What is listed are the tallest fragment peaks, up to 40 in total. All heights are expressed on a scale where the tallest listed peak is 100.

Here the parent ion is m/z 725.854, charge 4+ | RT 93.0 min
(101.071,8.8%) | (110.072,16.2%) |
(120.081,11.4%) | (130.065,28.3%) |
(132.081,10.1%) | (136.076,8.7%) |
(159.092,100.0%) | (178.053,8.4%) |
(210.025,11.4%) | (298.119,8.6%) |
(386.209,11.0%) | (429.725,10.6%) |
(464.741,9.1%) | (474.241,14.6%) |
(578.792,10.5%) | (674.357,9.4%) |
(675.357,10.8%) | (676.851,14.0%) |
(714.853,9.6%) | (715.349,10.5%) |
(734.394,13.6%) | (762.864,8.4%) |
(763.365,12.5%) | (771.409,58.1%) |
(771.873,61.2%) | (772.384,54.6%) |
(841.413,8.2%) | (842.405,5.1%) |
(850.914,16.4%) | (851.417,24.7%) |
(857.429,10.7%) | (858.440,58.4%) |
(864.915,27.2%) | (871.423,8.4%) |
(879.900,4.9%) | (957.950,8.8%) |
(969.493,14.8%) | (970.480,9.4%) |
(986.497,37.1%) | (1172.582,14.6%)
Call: ERHPISHAIDGTNNWWQSPSIQNGR (prob. 0.90)
Modifications: none; Formula: C125H186N42O39; Theoretical neutral mass: 2899.3862 Da; Explained intensity: 66%; Backbone bonds with an ion: 11 of 24; Protein's organism: Homo sapiens; Neutral mass: 2899.387 Da
Annotated peaks:
(101.071,8.8%) (Imm-Q) | (110.072,16.2%) (Imm-H) |
(120.081,11.4%) (none) | (130.065,28.3%) (none) |
(132.081,10.1%) (none) | (136.076,8.7%) (none) |
(159.092,100.0%) (Imm-W) | (178.053,8.4%) (none) |
(210.025,11.4%) (none) | (298.119,8.6%) (none) |
(386.209,11.0%) (y7^2+) | (429.725,10.6%) (y8^2+) |
(464.741,9.1%) (b8^2+) | (474.241,14.6%) (y4) |
(578.792,10.5%) (b10^2+) | (674.357,9.4%) (y6) |
(675.357,10.8%) (none) | (676.851,14.0%) (none) |
(714.853,9.6%) (b13^2+) | (715.349,10.5%) (b13^2+ iso1) |
(734.394,13.6%) (none) | (762.864,8.4%) (b14-H2O^2+) |
(763.365,12.5%) (b14-NH3^2+) | (771.409,58.1%) (y7) |
(771.873,61.2%) (b14^2+) | (772.384,54.6%) (none) |
(841.413,8.2%) (y8-NH3) | (842.405,5.1%) (none) |
(850.914,16.4%) (none) | (851.417,24.7%) (none) |
(857.429,10.7%) (b7) | (858.440,58.4%) (y8) |
(864.915,27.2%) (b15^2+) | (871.423,8.4%) (none) |
(879.900,4.9%) (none) | (957.950,8.8%) (b16^2+) |
(969.493,14.8%) (none) | (970.480,9.4%) (none) |
(986.497,37.1%) (y9) | (1172.582,14.6%) (y10)

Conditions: The material is from Homo sapiens. The sample: material: cultured cells; method: SILAC triplex (light, medium, heavy), Q Exactive HCD DDA; mixed cell types: embryonic stem cells, embryonic stem cell-derived MSC, bone marrow-derived MSC; extract: nuclear protein fraction; fraction: 8. Proteolytic enzyme: trypsin. Dissociation method: HCD.